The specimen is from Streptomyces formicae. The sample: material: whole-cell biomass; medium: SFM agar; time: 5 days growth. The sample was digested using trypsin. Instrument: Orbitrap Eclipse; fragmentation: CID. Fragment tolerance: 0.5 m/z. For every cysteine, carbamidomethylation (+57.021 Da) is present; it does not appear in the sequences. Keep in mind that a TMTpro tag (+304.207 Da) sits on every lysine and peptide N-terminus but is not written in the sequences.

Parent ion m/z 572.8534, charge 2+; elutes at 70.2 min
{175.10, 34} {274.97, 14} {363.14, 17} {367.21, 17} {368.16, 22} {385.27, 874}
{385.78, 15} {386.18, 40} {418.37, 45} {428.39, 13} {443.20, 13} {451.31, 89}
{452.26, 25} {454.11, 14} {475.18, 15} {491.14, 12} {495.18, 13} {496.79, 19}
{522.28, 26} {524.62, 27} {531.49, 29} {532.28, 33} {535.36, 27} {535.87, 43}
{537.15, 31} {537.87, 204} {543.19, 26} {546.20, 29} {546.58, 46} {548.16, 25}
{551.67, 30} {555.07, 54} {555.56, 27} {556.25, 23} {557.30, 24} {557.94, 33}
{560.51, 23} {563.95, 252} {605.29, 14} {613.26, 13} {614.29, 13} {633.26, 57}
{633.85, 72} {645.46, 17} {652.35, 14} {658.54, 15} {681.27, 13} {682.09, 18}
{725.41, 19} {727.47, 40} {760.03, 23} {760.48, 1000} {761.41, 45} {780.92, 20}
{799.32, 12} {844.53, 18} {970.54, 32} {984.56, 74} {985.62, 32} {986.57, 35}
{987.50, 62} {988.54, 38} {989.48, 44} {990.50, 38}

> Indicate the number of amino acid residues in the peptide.
7 residues long.

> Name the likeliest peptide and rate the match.
ILNDPLR (confidence 0.95)

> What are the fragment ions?
y1	175.10
y3	385.27
y6	727.47
b1	418.37
b2	531.49
b4	760.48
b6	970.54
y3-NH3	368.16
p-H2O++	563.95
b4 isotope	761.41